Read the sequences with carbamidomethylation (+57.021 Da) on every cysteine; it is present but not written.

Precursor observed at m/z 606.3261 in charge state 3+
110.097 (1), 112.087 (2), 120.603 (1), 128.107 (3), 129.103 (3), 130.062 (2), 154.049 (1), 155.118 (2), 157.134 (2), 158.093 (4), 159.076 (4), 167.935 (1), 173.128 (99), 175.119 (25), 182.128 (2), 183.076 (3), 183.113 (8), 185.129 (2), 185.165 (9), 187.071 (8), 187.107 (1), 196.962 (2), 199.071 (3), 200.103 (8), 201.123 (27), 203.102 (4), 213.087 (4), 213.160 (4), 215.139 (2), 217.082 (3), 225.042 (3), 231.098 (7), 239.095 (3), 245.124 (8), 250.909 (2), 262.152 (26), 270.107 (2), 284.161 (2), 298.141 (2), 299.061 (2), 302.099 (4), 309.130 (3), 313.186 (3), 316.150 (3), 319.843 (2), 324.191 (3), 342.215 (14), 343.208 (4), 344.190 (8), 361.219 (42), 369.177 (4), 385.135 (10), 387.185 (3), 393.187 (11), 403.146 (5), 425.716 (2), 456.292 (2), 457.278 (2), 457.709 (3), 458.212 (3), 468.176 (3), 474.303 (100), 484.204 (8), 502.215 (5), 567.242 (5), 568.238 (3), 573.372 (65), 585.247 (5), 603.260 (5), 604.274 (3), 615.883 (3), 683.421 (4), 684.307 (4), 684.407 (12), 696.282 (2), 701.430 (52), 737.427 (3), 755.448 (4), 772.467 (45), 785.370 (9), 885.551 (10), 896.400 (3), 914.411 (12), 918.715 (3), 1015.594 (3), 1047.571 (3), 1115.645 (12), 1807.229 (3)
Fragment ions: y1 +R at 175.119 | y2 +S at 262.152 | y3 +V at 361.219 | y4 +I at 474.303 | y5 +V at 573.372 | y6 +Q at 701.430 | y7 +A at 772.467 | y8 +L at 885.551 | y10 +TE at 1115.645 | b2 +TV at 201.123 | b3 +D at 316.150 | b4 +A at 387.185 | b5 +D at 502.215 | b6 +T at 603.260 | y1-NH3 at 158.093 | y2-NH3 at 245.124 | y3-H2O at 343.208 | y3-NH3 at 344.190 | y4-H2O at 456.292 | y4-NH3 at 457.278 | y6-H2O at 683.421 | y6-NH3 at 684.407 | y6-H2O(2+) at 342.215 | b2-H2O at 183.113 | b3-H2O at 298.141 | b4-H2O at 369.177 | b5-H2O at 484.204 | b6-H2O at 585.247 | b8-H2O at 785.370 | b9-H2O at 914.411 | a2 at 173.128 | LA-CO internal at 157.134 | DA-CO internal at 159.076 | LA internal at 185.129 | VI-CO internal at 185.165 | DA internal at 187.071 | VS internal at 187.107 | DT-H2O internal at 199.071 | AQ internal at 200.103 | TE-CO internal at 203.102 | TE-H2O internal at 213.087 | VI internal at 213.160 | DT internal at 217.082 | TE internal at 231.098 | DAD internal at 302.099 | LAQ internal at 313.186 | DADT internal at 403.146 | R-NH3 immonium at 112.087
Leading candidate: TVDADTVTELAQVIVSR [0.99]
Theoretical neutral mass: 1815.9578 Da
Intensity explained: 85%
Cleavages seen: 14 of 16
Species: Homo sapiens
Observed mass: 1815.956 Da
Residues whose order the peaks leave open: T1-V2, T8-E9

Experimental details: The sample was taken from Homo sapiens. Precursor fragmentation: HCD.